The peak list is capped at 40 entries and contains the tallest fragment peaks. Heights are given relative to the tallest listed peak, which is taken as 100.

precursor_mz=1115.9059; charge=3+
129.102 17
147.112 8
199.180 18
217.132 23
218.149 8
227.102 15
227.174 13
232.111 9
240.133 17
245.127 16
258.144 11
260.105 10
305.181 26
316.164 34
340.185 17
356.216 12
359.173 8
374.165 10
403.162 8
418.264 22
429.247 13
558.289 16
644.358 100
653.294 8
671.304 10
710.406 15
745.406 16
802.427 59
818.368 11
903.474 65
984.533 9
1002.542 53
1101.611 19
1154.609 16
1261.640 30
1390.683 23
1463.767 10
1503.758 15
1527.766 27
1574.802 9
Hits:
1) IIEKPEPM[Oxidation]TVTTGNPFALEC[Carbamidomethyl]VVTGTPELSAK: 0.99
Modified residues: oxidation on M8 and carbamidomethylation on C20
Chemical formula: C147H241N35O49S2
Calculated monoisotopic mass: 3344.6884 Da
Precursor mass error: +2.2 ppm
Share of listed intensity explained: 98%
Cleavages seen: 19 of 30
Protein match: Titin (TTN, Q8WZ42)
Precursor neutral mass: 3344.696 Da
Ion assignments: 147.112 (y1); 218.149 (y2); 305.181 (y3); 418.264 (y4); 644.358 (y6); 745.406 (y7); 802.427 (y8); 903.474 (y9); 1002.542 (y10); 1101.611 (y11); 1261.640 (y12); 1390.683 (y13); 1503.758 (y14); 1574.802 (y15); 227.174 (b2); 356.216 (b3); 710.406 (b6); 1154.609 (b10); 1527.766 (b14); 129.102 (y1-H2O); 984.533 (y10-H2O); 1463.767 (b14-CH4SO); 199.180 (a2); 217.132 (internal PF-CO); 227.102 (internal PE); 232.111 (internal C[Carbamidomethyl]V-CO); 240.133 (internal EK-H2O); 245.127 (internal PF); 258.144 (internal EK); 260.105 (internal C[Carbamidomethyl]V); 316.164 (internal PFA); 340.185 (internal PEL); 359.173 (internal NPF); 374.165 (internal TTGN); 403.162 (internal LEC[Carbamidomethyl]); 429.247 (internal PFAL); 558.289 (internal PFALE); 671.304 (internal PEPM[Oxidation]TV)

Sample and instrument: The origin of the sample is Homo sapiens. Experimental condition: clinical group: histologically normal; time: adult; material: heart; extract: SDS-PAGE gel protein fractionation; method: gel fractionation, LTQ Orbitrap Elite; fraction: 04. Digestion protease: trypsin. Ions fragmented via HCD.